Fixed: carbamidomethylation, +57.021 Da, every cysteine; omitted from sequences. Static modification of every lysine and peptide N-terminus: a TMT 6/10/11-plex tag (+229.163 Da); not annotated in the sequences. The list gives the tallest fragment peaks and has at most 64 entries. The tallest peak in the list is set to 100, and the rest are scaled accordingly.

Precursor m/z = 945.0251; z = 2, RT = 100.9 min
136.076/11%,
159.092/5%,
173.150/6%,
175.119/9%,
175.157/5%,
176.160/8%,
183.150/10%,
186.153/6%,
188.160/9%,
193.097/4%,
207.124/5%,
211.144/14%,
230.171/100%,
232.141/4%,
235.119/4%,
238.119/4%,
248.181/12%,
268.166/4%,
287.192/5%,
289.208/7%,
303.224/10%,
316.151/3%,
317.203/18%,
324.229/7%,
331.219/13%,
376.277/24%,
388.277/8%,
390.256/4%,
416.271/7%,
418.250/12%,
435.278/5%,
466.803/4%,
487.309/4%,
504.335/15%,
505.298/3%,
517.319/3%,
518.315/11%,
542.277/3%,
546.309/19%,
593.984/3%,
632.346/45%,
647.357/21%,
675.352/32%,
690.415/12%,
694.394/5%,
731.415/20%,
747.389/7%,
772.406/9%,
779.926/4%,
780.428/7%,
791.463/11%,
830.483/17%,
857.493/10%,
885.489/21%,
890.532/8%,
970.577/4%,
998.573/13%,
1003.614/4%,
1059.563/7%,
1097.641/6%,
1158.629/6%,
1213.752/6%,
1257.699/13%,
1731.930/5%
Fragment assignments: 175.119 -> y1+; 232.141 -> y2+; 1059.563 -> y10+; 1158.629 -> y11+; 1257.699 -> y12+; 317.203 -> b1+; 416.271 -> b2+; 517.319 -> b3+; 632.346 -> b4+; 731.415 -> b5+; 830.483 -> b6+; 1097.641 -> b9+; 289.208 -> a1+; 388.277 -> a2+; 268.166 -> IGP internal; 316.151 -> VTD internal; 230.171 -> whole tag
Hits: {"SVTDVVIGPLCTSVGR": 0.99}
Modified residues: only the fixed ones; Formula: C78[13C]4H142N21[15N]O26S; Matched intensity: 39%; Bonds covered: 9 of 15; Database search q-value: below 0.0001; Protein: Caveolin-2 (Cav2, Q9WVC3); Position in protein: 135-150; Species: Mus musculus; Stretches of unproven order: I7-P9, L10-V14
Likely also present: TSQEPLIVTWQK [z=2] - 376.277 -> y1+; 418.250 -> b2+; 504.335 -> y2+; 546.309 -> b3+; 675.352 -> b4+; 690.415 -> y3+; 772.406 -> b5+; 791.463 -> y4+; 885.489 -> b6+; 890.532 -> y5+; 998.573 -> b7+; 1003.614 -> y6+; 1213.752 -> y8+

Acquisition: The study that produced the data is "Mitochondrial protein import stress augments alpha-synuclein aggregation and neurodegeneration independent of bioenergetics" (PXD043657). Sample species: Mus musculus. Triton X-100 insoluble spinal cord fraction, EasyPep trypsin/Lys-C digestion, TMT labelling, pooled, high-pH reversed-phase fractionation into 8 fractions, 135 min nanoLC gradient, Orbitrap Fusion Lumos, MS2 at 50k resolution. Recorded for this sample: material: spinal cord, Triton X-100 insoluble fraction; extract: 0.5% Triton X-100 insoluble fraction. Proteolysis: trypsin. Mass spectrometer: Orbitrap Fusion Lumos.